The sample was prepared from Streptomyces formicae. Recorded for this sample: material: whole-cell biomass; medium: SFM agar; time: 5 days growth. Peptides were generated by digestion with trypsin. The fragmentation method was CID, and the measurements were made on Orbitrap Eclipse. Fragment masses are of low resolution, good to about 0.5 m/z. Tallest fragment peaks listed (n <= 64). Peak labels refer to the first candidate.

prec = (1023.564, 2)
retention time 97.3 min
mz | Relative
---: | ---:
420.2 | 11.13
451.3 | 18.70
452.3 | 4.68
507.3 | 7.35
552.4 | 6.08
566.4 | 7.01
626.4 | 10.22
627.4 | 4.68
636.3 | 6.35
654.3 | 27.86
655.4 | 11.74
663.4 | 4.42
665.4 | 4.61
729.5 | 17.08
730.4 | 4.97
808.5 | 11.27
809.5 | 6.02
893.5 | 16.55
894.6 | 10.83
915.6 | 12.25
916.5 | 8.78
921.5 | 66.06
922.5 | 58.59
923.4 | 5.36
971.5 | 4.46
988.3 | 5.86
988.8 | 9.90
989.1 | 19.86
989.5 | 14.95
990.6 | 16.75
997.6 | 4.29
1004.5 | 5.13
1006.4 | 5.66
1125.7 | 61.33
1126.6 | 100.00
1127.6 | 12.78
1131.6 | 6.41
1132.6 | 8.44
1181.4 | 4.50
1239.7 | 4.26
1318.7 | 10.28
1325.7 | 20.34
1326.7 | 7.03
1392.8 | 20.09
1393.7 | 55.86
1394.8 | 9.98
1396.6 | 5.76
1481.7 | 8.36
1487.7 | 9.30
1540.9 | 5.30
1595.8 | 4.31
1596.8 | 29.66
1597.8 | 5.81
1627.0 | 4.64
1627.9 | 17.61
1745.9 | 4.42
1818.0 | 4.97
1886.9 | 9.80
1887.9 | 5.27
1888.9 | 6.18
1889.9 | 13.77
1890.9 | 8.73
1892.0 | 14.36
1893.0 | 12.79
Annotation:
- 451.3: y(1) +K[TMTpro]
- 566.4: y(2) +N[Deamidated]
- 729.5: y(3) +Y
- 915.6: y(4) +W
- 1125.7: y(6) +PL
- 1392.8: y(9) +PGI
- 1627.0: y(11) +SF
- 420.2: b(1) +[TMTpro]-D
- 507.3: b(2) +S
- 654.3: b(3) +F
- 808.5: b(5) +PG
- 921.5: b(6) +I
- 1131.6: b(8) +PL
- 1595.8: b(11) +WYN[Deamidated]
- 636.3: b(3)-H2O
- 626.4: a(3)
- 893.5: a(6)
- 990.6: a(7)
- 452.3: y(1) iso1
- 655.4: b(3) iso1
- 730.4: y(3) iso1
- 809.5: b(5) iso1
- 916.5: y(4) iso1
Match: [TMTpro]-DSFPGIPLWYN[Deamidated]K[TMTpro]
Chance of being right: 0.95
Mods: a TMTpro tag on the N-terminus, deamidation on N11 and a TMTpro tag on K12 | Molecular formula: C86[13C]14H146N16[15N]4O25 | Source protein: Dipeptide-binding ABC transporter, periplasmic substrate-binding component (KY5_5211, A0A291QEU3) | Position in protein: 500-511 | Species: Streptomyces formicae | Observed mass: 2045.113 Da | Order taken from the database: P4-G5, P7-L8